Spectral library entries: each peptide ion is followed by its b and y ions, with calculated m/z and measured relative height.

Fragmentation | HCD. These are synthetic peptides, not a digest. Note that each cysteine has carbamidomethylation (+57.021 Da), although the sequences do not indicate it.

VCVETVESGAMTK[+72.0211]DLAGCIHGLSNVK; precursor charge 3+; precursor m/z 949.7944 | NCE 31
147.113,"24" "y1";
246.181,"11" "y2";
360.224,"18" "y3";
377.714,"3" "y7++";
447.256,"64" "y4";
488.217,"16" "b4";
542.782,"3" "y10++";
560.340,"15" "y5";
589.265,"4" "b5";
617.362,"100" "y6";
634.843,"1" "y12++";
732.839,"1" "b13++";
754.421,"85" "y7";
846.895,"8" "b15++";
867.505,"16" "y8";
910.924,"1" "b17++";
972.487,"13" "y18++";
1084.557,"21" "y10";
1943.968,"3" "y18"

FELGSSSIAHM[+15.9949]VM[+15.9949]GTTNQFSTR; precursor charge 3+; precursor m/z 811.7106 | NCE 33
175.119,"17" "y1";
276.167,"4" "y2";
277.118,"100" "b2";
363.199,"9" "y3";
390.202,"4" "b3";
427.212,"1" "y7++";
447.224,"2" "b4";
510.267,"9" "y4";
621.288,"2" "b6";
638.326,"4" "y5";
740.334,"8" "b14++";
752.369,"9" "y6";
771.345,"3" "y13++";
806.864,"3" "y14++";
853.416,"14" "y7";
950.438,"3" "y17++";
954.464,"5" "y8";
1011.485,"23" "y9";
1022.465,"5" "y19++";
1029.500,"2" "b10";
1079.007,"3" "y20++";
1158.521,"9" "y10";
1257.589,"7" "y11";
1404.625,"5" "y12";
1479.661,"5" "b14"

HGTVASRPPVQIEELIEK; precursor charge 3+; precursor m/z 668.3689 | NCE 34
147.113,"44" "y1";
195.088,"74" "b2";
276.155,"38" "y2";
296.135,"11" "b3";
355.191,"4" "b7++";
389.239,"14" "y3";
395.204,"11" "b4";
466.241,"7" "b5";
502.324,"11" "y4";
565.807,"21" "b11++";
622.349,"17" "b12++";
631.366,"4" "y5";
647.866,"5" "y11++";
686.870,"17" "b13++";
709.374,"13" "b7";
751.392,"100" "b14++";
760.409,"3" "y6";
769.433,"4" "y13++";
804.951,"13" "y14++";
807.934,"56" "b15++";
854.486,"14" "y15++";
864.476,"8" "b16++";
905.009,"20" "y16++";
928.997,"4" "b17++";
933.520,"40" "y17++";
1002.548,"3" "b10";
1130.607,"4" "b11";
1243.691,"3" "b12";
1294.725,"8" "y11";
1501.776,"5" "b14";
1614.860,"2" "b15"

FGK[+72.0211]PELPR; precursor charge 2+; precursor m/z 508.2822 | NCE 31
175.119,"15" "y1";
205.097,"6" "b2";
272.172,"12" "y2";
306.179,"8" "y5++";
385.256,"10" "y3";
405.213,"40" "b3";
406.237,"15" "y6++";
421.226,"1" "b7++";
502.266,"1" "b4";
514.298,"6" "y4";
611.351,"100" "y5";
811.467,"6" "y6";
868.489,"9" "y7"

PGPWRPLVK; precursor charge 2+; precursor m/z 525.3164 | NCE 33
147.113,"40" "y1";
155.081,"24" "b2";
246.181,"12" "y2";
252.134,"1" "b3";
297.661,"5" "b5++";
346.187,"3" "b6++";
359.265,"1" "y3";
402.729,"16" "b7++";
448.279,"70" "y7++";
452.264,"9" "b8++";
456.318,"10" "y4";
476.790,"38" "y8++";
594.315,"14" "b5";
612.419,"10" "y5";
798.498,"17" "y6";
804.452,"20" "b7";
895.551,"41" "y7";
903.520,"29" "b8";
952.573,"100" "y8"

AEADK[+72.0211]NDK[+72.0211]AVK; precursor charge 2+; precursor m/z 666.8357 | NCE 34
147.113,"55" "y1";
201.087,"100" "b2";
246.181,"28" "y2";
272.124,"14" "b3";
317.218,"26" "y3";
387.151,"6" "b4";
473.764,"18" "y7++";
517.334,"30" "y4";
531.277,"7" "y8++";
566.796,"4" "y9++";
632.361,"21" "y5";
746.404,"74" "y6";
946.520,"40" "y7";
1061.547,"50" "y8";
1087.490,"9" "b9";
1132.584,"79" "y9";
1186.559,"4" "b10"

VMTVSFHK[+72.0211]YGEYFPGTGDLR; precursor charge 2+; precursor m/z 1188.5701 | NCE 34
175.119,"27" "y1";
231.116,"17" "b2";
288.203,"100" "y2";
332.164,"16" "b3";
403.230,"5" "y3";
460.251,"4" "y4";
561.299,"4" "y5";
618.321,"8" "y6";
715.373,"63" "y7";
802.392,"20" "b7";
856.407,"7" "y14++";
862.442,"18" "y8";
1002.508,"19" "b8";
1025.505,"26" "y9";
1073.516,"5" "y18++";
1154.548,"7" "y10";
1165.571,"17" "b9";
1211.569,"53" "y11";
1222.593,"4" "b10";
1351.635,"9" "b11";
1374.632,"72" "y12";
1514.698,"4" "b12";
1574.749,"45" "y13";
1661.767,"5" "b13";
1711.807,"18" "y14";
1858.876,"5" "y15";
1945.908,"6" "y16"

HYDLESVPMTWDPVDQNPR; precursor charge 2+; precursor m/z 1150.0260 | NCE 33
175.119,"14" "y1";
272.172,"7" "y2";
301.130,"30" "b2";
416.156,"20" "b3";
514.273,"42" "y4";
529.241,"11" "b4";
629.300,"6" "y5";
658.283,"22" "b5";
745.315,"17" "b6";
825.421,"100" "y7";
844.384,"16" "b7";
940.448,"6" "y8";
941.436,"4" "b8";
999.965,"5" "y17++";
1081.497,"3" "y18++";
1126.528,"8" "y9";
1227.575,"8" "y10";
1358.616,"6" "y11";
1455.669,"96" "y12";
1554.737,"6" "y13";
1641.769,"13" "y14";
1998.923,"8" "y17"